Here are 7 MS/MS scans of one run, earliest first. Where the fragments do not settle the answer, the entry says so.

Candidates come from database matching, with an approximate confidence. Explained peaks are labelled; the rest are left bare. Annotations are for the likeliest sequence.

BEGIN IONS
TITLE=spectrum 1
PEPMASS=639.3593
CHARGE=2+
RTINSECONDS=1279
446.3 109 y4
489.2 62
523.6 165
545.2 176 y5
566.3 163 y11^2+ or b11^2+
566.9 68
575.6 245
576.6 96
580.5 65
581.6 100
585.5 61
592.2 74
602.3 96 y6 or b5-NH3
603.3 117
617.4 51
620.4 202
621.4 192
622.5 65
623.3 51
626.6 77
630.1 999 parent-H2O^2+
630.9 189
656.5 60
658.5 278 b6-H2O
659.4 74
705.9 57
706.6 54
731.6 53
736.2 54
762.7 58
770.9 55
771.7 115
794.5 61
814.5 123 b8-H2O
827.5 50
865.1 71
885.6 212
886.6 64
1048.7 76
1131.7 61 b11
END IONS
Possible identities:
1) FIEKTGGVEAVK - moderate
2) GATYNVIVEALK - very weak
Observed mass: 1276.704 Da

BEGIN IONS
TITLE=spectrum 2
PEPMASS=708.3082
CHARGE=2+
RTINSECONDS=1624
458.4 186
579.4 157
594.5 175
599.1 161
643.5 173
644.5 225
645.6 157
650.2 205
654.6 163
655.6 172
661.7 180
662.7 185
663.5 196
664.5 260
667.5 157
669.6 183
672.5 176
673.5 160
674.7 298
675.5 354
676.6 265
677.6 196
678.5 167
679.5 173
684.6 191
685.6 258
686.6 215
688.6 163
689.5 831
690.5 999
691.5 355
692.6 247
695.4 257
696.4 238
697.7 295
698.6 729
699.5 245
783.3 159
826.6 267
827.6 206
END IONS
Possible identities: no peptide assigned
Observed mass: 1414.602 Da

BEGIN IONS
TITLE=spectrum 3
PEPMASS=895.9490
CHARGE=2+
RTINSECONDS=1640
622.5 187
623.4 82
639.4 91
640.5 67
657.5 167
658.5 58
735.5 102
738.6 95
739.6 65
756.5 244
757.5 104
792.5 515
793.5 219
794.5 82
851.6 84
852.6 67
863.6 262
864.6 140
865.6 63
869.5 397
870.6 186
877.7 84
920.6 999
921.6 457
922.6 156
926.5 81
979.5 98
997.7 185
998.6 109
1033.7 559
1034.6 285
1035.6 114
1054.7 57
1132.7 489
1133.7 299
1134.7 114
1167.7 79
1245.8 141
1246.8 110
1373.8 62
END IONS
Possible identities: unidentified
Observed mass: 1789.883 Da

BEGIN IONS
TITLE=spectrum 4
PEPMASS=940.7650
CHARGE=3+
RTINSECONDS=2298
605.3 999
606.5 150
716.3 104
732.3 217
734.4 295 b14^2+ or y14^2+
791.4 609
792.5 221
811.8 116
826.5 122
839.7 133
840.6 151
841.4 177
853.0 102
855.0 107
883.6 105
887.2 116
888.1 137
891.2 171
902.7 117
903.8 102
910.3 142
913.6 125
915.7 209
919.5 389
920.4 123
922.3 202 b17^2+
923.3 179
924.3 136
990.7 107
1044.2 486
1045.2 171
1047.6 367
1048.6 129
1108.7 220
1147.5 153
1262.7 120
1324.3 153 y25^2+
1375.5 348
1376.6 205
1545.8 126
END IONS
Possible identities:
1) ATSSHFSASEESMDFLDKSTASPASTK with an M+1 precursor - weak
Observed mass: 2819.273 Da (M+1 peak)

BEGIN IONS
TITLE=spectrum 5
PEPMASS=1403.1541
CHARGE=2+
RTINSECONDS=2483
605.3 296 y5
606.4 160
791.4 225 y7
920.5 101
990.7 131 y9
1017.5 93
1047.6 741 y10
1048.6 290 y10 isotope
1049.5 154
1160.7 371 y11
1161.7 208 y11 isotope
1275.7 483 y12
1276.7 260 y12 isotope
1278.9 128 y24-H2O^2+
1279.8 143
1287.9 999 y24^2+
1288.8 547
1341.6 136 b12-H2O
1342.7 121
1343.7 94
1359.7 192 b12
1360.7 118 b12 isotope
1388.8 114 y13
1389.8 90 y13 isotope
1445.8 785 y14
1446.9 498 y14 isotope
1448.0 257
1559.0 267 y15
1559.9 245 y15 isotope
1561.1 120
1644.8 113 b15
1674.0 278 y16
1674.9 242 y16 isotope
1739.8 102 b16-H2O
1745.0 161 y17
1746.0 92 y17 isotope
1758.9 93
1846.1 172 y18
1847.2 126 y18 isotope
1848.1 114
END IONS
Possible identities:
1) TEPMAWNETADLGLDIGAQGEPLGYR with an M+1 precursor - moderate
2) TEPMAWN[Deamidated]ETADLGLDIGAQGEPLGYR - very weak
Protein's organism: Homo sapiens
Observed mass: 2804.294 Da (M+1 peak)

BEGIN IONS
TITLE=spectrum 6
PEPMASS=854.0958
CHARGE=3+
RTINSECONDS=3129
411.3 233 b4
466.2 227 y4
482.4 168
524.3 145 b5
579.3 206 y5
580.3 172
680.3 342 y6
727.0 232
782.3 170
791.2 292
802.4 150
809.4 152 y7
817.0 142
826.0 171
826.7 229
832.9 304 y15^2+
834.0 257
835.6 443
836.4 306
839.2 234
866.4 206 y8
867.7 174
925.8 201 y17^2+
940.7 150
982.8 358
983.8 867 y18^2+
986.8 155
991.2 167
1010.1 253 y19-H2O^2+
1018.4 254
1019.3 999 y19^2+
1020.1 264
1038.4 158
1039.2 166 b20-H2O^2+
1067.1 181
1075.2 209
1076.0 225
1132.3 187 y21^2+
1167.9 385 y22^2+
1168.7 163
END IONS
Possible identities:
1) LIALLAN[Deamidated]GEFHSGEQLGETLGM[Oxidation]SR - strong
Modified residues: deamidation on N7 and oxidation on M22
Protein's organism: Escherichia coli
Observed mass: 2559.266 Da

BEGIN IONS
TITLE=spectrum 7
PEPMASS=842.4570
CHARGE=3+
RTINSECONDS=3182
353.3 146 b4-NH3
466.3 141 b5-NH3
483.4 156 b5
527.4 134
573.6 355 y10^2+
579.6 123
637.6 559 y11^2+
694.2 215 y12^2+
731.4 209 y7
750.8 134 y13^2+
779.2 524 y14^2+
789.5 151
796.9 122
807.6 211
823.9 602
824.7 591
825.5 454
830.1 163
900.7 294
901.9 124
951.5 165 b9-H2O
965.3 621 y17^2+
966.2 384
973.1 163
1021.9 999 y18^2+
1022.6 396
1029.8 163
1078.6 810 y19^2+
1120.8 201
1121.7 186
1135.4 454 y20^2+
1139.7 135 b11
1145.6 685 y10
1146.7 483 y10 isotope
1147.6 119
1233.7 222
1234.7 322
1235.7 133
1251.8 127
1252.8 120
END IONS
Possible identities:
1) QGALLLEQ[Deamidated]DGIIKPWMGGEISLR - very weak
Observed mass: 2524.349 Da

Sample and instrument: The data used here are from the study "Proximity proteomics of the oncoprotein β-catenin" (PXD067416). The sample originates from Homo sapiens. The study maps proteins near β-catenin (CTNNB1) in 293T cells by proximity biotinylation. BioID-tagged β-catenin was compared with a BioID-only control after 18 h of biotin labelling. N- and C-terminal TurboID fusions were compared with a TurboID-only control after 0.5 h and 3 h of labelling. Digestion: trypsin. The peptide ions were fragmented by CID; the mass spectrometer was LTQ Orbitrap Velos. Low-resolution MS/MS; allow 0.5 m/z on fragment masses.